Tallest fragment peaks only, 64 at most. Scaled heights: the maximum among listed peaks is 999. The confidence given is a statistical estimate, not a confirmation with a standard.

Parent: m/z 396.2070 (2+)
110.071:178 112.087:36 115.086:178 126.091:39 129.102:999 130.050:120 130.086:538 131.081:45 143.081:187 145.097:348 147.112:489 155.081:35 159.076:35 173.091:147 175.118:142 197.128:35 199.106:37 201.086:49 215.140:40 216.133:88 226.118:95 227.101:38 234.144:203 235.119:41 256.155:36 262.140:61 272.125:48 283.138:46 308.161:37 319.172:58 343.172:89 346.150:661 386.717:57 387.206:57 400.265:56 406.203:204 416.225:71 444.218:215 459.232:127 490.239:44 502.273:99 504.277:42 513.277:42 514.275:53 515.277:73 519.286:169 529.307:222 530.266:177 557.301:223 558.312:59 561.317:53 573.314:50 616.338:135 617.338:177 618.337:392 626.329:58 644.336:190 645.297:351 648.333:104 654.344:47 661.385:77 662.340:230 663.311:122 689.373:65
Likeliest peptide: HPE[Dehydrated]LADK
Estimated probability: 0.85
Other candidates: none in contention
Elemental formula: C35H54N10O11; Explained intensity: 42%; Backbone bonds with an ion: 6 of 6; Neutral mass: 790.399 Da
Peaks accounted for:
110.071 178 Imm-H
112.087 36 ?
115.086 178 ?
126.091 39 ?
129.102 999 y1-H2O
130.050 120 ?
130.086 538 y1-NH3
131.081 45 ?
143.081 187 ?
145.097 348 ?
147.112 489 y1
155.081 35 ?
159.076 35 ?
173.091 147 ?
175.118 142 ?
197.128 35 ?
199.106 37 ?
201.086 49 ?
215.140 40 ?
216.133 88 ?
226.118 95 ?
227.101 38 ?
234.144 203 ?
235.119 41 b2
256.155 36 ?
262.140 61 y2
272.125 48 ?
283.138 46 ?
308.161 37 ?
319.172 58 ?
343.172 89 ?
346.150 661 b3
386.717 57 ?
387.206 57 parent-H2O(2+)
400.265 56 ?
406.203 204 ?
416.225 71 ?
444.218 215 ?
459.232 127 b4
490.239 44 ?
502.273 99 a5
504.277 42 ?
513.277 42 ?
514.275 53 ?
515.277 73 ?
519.286 169 ?
529.307 222 ?
530.266 177 b5
557.301 223 ?
558.312 59 ?
561.317 53 ?
573.314 50 ?
616.338 135 ?
617.338 177 ?
618.337 392 ?
626.329 58 ?
644.336 190 ?
645.297 351 b6
648.333 104 ?
654.344 47 y6
661.385 77 ?
662.340 230 ?
663.311 122 ?
689.373 65 ?

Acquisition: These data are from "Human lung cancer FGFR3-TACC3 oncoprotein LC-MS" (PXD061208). Material from Homo sapiens was analysed. Conditions of this sample: strain: A549; material: cell lysate immunoprecipitate; genotype: FGFR3 overexpression; extract: anti-FLAG immunoprecipitation. Proteolysis: trypsin. The spectra come from Orbitrap Exploris 480, and fragmentation was by HCD.